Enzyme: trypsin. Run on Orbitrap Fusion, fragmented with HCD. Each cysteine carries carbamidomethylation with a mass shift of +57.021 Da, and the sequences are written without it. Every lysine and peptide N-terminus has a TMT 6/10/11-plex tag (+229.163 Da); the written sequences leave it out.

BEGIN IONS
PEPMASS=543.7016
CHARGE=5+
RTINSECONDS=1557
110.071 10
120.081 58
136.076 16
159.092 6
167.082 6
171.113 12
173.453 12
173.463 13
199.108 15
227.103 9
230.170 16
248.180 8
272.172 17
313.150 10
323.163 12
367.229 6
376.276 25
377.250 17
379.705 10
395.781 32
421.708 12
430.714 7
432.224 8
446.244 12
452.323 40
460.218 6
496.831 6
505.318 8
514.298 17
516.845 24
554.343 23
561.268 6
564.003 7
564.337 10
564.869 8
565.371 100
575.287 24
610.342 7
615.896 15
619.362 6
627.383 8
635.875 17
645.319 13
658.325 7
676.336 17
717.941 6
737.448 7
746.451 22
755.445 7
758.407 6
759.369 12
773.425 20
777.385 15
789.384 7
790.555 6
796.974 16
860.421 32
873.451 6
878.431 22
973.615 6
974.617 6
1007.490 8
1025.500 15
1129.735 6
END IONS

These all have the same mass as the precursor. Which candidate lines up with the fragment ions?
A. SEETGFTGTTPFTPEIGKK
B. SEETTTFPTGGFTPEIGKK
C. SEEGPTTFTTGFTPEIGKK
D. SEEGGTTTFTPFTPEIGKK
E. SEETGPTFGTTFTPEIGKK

Option B, SEETTTFPTGGFTPEIGKK. Matches among the b and y ions: 12 for A, 19 for B, 12 for C, 11 for D and 12 for E.

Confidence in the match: 99%
Fragment annotation:
  376.28 y1
  790.56 y3
  395.78 y3 2+
  452.32 y4 2+
  516.85 y5 2+
  1129.74 y6
  565.37 y6 2+
  377.25 y6 3+
  615.90 y7 2+
  717.94 y9 2+
  746.45 y10 2+
  796.97 y11 2+
  564.00 y12 3+
  446.24 b2
  575.29 b3
  676.34 b4
  777.39 b5
  878.43 b6
  1025.50 b7
  737.45 y10-H2O 2+
  658.33 b4-H2O
  759.37 b5-H2O
  860.42 b6-H2O
  1007.49 b7-H2O
  171.11 int IG
  199.11 int PT
  227.10 int PE
  313.15 int PTGG
  460.22 int PTGGF
  561.27 int PTGGFT
  120.08 F immonium
  230.17 tag ion
  564.34 y12 3+ M+1